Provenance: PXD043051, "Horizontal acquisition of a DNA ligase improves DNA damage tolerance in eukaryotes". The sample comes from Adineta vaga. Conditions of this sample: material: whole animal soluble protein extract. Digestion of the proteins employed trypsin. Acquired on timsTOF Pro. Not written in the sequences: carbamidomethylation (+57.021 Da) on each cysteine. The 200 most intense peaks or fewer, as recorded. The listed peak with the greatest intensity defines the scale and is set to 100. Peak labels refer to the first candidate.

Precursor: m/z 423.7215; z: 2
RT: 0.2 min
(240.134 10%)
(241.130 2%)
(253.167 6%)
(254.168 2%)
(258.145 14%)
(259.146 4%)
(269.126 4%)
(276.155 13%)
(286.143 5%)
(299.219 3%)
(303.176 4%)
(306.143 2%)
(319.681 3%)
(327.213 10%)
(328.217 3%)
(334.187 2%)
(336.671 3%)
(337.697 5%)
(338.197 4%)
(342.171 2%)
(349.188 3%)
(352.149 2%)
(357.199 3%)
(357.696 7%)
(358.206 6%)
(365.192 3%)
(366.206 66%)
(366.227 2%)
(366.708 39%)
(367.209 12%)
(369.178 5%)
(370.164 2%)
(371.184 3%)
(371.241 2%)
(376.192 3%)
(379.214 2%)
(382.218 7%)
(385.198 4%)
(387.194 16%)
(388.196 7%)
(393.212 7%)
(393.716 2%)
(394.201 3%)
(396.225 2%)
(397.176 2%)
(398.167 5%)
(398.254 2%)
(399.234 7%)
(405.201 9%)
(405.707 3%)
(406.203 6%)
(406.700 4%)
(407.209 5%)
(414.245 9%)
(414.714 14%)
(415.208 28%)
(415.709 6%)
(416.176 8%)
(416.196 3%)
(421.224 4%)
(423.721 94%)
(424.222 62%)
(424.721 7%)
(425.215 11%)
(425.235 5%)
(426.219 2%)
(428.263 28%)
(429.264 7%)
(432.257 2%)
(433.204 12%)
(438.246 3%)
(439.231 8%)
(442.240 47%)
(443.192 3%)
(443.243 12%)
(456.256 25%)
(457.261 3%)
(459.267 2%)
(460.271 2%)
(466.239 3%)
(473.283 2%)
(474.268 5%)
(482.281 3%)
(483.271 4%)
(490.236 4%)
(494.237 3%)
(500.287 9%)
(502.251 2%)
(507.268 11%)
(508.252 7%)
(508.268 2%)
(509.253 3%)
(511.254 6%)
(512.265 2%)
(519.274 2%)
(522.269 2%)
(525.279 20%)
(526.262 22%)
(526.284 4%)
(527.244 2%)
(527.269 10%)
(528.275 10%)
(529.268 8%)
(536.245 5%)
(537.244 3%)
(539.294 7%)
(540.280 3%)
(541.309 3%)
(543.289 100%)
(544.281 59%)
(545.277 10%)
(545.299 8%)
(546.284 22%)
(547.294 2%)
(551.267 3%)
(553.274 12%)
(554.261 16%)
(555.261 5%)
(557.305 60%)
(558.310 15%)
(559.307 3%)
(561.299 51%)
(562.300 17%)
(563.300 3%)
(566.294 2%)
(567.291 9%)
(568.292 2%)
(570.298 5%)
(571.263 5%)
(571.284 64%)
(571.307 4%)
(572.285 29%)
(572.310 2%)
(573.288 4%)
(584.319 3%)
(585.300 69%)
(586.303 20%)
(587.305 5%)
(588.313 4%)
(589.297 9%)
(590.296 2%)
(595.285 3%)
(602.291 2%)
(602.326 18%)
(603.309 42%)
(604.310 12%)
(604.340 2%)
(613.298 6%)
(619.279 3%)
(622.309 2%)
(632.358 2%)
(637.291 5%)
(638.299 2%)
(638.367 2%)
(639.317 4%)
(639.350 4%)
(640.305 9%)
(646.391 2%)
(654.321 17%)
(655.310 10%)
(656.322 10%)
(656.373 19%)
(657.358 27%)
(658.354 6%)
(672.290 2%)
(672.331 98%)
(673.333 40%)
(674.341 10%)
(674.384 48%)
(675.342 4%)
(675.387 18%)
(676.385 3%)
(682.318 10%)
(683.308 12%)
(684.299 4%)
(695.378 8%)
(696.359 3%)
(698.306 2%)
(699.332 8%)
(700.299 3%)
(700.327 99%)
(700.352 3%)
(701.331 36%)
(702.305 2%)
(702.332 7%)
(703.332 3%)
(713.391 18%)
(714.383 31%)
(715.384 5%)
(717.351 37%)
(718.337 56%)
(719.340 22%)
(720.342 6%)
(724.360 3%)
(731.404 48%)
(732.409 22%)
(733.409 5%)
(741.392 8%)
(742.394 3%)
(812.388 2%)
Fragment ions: 276.16 y2 +EK; 405.20 y3 +E; 561.30 y4 +R; 674.38 y5 +L; 337.70 y5(2+); 731.40 y6 +G; 366.21 y6(2+); 286.14 b3 +DGL; 442.24 b4 +R; 571.28 b5 +E; 700.33 b6 +E; 543.29 y4-H2O; 656.37 y5-H2O; 657.36 y5-NH3; 713.39 y6-H2O; 714.38 y6-NH3; 357.20 y6-H2O(2+); 357.70 y6-NH3(2+); 553.27 b5-H2O; 554.26 b5-NH3; 682.32 b6-H2O; 258.15 a3; 414.25 a4; 672.33 a6; 414.71 prec-H2O(2+); 415.21 prec-NH3(2+); 423.72 prec(2+); 327.21 GLR internal; 399.23 LRE internal; 456.26 GLRE internal; 528.28 LREE internal; 259.15 a3 isotope; 328.22 GLR internal isotope; 366.71 y6(2+) isotope; 367.21 y6(2+) 2nd isotope; 415.71 prec-NH3(2+) isotope; 424.22 prec(2+) isotope; 424.72 prec(2+) 2nd isotope; 443.24 b4 isotope; 457.26 GLRE internal isotope; 555.26 b5-NH3 isotope; 562.30 y4 isotope; 563.30 y4 2nd isotope; 572.29 b5 isotope; 573.29 b5 2nd isotope; 673.33 a6 isotope; 674.34 a6 2nd isotope; 675.34 a6 3rd isotope; 675.39 y5 isotope; 676.39 y5 2nd isotope; 701.33 b6 isotope; 702.33 b6 2nd isotope; 703.33 b6 3rd isotope; 715.38 y6-NH3 isotope; 732.41 y6 isotope; 733.41 y6 2nd isotope
Possible peptides: {"DGLREEK": "98%"}
PTMs: none | Elemental formula: C34H59N11O14 | Monoisotopic mass: 845.4243 Da | Bond coverage: 6 of 6 | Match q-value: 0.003 | Neutral mass: 845.428 Da | Order not fixed by the main ion series: none